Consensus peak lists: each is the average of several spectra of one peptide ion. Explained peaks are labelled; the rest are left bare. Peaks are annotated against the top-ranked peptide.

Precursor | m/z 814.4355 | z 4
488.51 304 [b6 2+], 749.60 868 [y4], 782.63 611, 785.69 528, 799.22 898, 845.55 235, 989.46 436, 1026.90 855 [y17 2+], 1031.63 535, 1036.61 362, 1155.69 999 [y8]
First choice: (itraq8)-SLVAYHEVGHAVC(cam)GTLTPGHDAVQK(itraq8) (prob. 0.60); something else (prob. 0.40)

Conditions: The sample was prepared from Arabidopsis thaliana. Fragmented by CID. The fragment scans are low resolution (about ±0.5 m/z).